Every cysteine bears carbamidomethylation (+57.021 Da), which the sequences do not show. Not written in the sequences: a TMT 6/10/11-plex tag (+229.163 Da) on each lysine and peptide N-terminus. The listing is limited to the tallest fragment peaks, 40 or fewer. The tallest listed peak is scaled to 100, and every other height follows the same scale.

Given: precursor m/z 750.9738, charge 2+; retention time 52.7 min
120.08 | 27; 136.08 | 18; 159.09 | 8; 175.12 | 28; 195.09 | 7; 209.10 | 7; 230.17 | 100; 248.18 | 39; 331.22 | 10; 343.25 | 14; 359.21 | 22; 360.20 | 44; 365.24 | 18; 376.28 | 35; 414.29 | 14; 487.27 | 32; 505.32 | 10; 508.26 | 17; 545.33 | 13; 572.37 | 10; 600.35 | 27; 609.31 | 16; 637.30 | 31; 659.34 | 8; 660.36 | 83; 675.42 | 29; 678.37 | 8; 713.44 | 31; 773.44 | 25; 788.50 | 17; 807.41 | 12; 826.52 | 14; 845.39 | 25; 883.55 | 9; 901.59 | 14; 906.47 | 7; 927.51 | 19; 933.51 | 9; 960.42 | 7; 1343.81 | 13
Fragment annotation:
376.28,y1
505.32,y2
675.42,y4
788.50,y5
901.59,y6
359.21,b1
487.27,b2
600.35,b3
713.44,b4
826.52,b5
883.55,b6
331.22,a1
230.17,intact tag
Match: EQILIGLEK
Confidence: 99%
Other candidates: none close
Elemental formula: C63[13C]8H123N13[15N]2O19; Calculated monoisotopic mass: 1499.9329 Da; Error: +0.1 ppm; Intensity explained: 40%; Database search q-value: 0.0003; From protein: Terminal uridylyltransferase 4 (TUT4, Q5TAX3); Organism: Homo sapiens; Observed mass: 1499.933 Da; Residues the ladder does not order: none

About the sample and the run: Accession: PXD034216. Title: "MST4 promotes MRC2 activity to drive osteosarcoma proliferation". Taxonomy: Homo sapiens. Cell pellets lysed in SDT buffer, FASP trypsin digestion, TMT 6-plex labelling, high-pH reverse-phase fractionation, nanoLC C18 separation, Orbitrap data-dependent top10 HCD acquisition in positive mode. The sample: strain: SaOS-2; material: osteosarcoma cells; tmt mix: MST4 overexpression and empty vector control, three replicates each. Peptides were produced with trypsin as the protease. Note that the data were acquired on Orbitrap Fusion with HCD fragmentation.